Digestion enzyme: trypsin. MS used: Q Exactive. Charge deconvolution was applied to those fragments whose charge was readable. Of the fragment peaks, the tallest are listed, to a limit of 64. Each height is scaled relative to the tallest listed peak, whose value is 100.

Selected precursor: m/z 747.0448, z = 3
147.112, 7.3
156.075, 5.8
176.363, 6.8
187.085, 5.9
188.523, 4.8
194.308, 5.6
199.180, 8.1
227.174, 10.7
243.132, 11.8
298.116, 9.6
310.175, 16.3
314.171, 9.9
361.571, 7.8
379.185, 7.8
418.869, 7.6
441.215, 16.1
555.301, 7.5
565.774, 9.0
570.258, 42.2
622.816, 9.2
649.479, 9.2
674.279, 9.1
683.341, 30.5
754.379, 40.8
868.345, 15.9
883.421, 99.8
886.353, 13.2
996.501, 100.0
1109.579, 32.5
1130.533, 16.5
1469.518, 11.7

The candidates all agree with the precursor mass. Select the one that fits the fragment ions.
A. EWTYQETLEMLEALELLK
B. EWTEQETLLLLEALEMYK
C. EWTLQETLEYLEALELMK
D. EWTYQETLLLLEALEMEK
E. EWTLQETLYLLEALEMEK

B. Matches among the b and y ions: 1 for A, 12 for B, 4 for C, 1 for D and 1 for E.

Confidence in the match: high, 99%
Ions assigned:
147.11	y1
199.18	int. LL-CO
227.17	int. LL
243.13	int. LE
298.12	b2-H2O
310.18	y2
314.17	int. LEA
441.22	y3
555.30	y9²⁺
570.26	y4
674.28	b5
683.34	y5
754.38	y6
883.42	y7
886.35	b7-H2O
996.50	y8
1109.58	y9
1130.53	b9